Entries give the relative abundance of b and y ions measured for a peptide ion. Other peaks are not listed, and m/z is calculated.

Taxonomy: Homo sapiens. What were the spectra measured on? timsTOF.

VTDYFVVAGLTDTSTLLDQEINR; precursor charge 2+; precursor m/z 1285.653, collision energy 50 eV
289.162	52	y2
402.246	42	y3
531.289	35	y4
626.282	31	b5
659.347	29	y5
725.350	100	b6
774.374	27	y6
824.419	55	b7
887.458	23	y7
895.456	42	b8
952.477	47	b9
1000.542	28	y8
1065.562	55	b10
1101.590	83	y9
1166.609	25	b11
1188.622	34	y10
1289.670	29	y11
1382.684	17	b13
1505.744	25	y13
1675.850	20	y15

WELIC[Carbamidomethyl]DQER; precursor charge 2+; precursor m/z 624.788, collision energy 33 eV
316.129	29	b2
429.213	47	b3
432.220	42	y3
547.247	19	y4
707.278	80	y5
820.362	26	y6
933.446	100	y7
945.413	19	b7
1062.488	22	y8
1074.456	20	b8

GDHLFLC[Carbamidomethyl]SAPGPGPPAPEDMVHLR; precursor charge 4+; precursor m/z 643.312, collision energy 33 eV
288.203	21	y2
310.115	22	b3
328.189	23	y5^2
422.195	18	b7^2
423.199	19	b4
425.262	14	y3
498.750	53	y8^2
524.330	28	y4
534.269	22	y9^2
570.267	9	b5
578.266	25	b11^2
582.795	13	y10^2
631.322	100	y11^2
655.371	13	y5
659.832	22	y12^2
683.351	17	b6
708.359	23	y13^2
736.869	23	y14^2
752.356	9	b15^2
770.398	18	y6
785.396	20	y15^2
820.914	23	y16^2
843.382	18	b7
864.430	9	y17^2
899.440	14	y7
930.414	15	b8
996.493	11	y8
1001.451	13	b9
1067.530	16	y9
1155.525	8	b11
1164.583	16	y10
1261.636	14	y11
1318.657	13	y12

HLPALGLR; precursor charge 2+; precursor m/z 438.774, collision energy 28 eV
288.203	21	y2
529.346	87	y5
532.324	68	b5
589.346	97	b6
626.398	80	y6
702.430	100	b7
739.482	44	y7

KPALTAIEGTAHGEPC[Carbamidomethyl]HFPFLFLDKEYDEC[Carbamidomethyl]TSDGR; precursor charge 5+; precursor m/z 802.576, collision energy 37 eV
297.192	100	b3
410.276	63	b4
595.830	74	b12^2
624.341	75	b13^2
695.278	61	y6
817.404	65	b16^2
824.320	51	y7
867.867	79	y14^2
939.347	45	y8
1046.470	80	y17^2
1053.594	30	b11